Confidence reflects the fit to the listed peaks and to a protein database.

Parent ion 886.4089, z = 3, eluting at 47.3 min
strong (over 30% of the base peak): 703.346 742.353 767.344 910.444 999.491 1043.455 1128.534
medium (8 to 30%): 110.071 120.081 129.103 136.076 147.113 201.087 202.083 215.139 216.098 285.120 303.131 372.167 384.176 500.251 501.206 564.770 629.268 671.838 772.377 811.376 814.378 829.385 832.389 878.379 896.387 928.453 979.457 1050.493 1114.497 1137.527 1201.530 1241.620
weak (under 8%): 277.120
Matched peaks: 110.071 is H immonium | 120.081 is F immonium | 129.103 is y_1-H2O | 136.076 is Y immonium | 147.113 is y_1 | 201.087 is AE internal | 202.083 is NS internal | 215.139 is IT internal | 216.098 is TN internal | 277.120 is FE internal | 285.120 is TNS-H2O internal | 303.131 is TNS internal | 372.167 is b_3 | 384.176 is y_7++ | 500.251 is b_9++ | 501.206 is b_4 | 564.770 is b_10++ | 629.268 is b_5 | 671.838 is b_12++ | 703.346 is y_7-CH4SO | 742.353 is b_6 | 767.344 is y_7 | 772.377 is b_14++ | 811.376 is b_7-H2O | 829.385 is b_7 | 832.389 is y_8-CH4SO | 878.379 is y_8-H2O | 896.387 is y_8 | 910.444 is b_8-H2O | 928.453 is b_8 | 979.457 is y_9-CH4SO | 999.491 is b_9 | 1043.455 is y_9 | 1050.493 is y_10-CH4SO | 1114.497 is y_10 | 1128.534 is b_10 | 1137.527 is y_11-CH4SO | 1201.530 is y_11 | 1241.620 is b_11
Possible sequences: {"AYHEQLSVAEITNSAFEPSSM(ox)MAK": 0.60, "AYHEQLSVAEITNSAFEPSSMM(ox)AK": 0.40}
Observed mass: 2656.205 Da

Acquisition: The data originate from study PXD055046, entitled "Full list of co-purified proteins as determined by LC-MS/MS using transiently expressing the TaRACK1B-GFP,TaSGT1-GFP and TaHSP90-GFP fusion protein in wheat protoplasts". organism=Triticum aestivum. GFP-tagged wheat proteins TaRACK1B, TaSGT1 and TaHSP90 were transiently expressed in wheat protoplasts and immunoprecipitated to identify their co-purifying interacting proteins by LC-MS/MS. Each run holds the pull-down of one bait protein. Protoplasts harvested 16 h after transfection, lysed, immunoprecipitated on beads, glycine elution; SDS lysis, overnight trypsin digestion, C18 desalting; nanoLC (Easy nLC) Q Exactive LC-MS/MS, data-dependent acquisition. Proteins were digested with trypsin. Fragmentation type: HCD.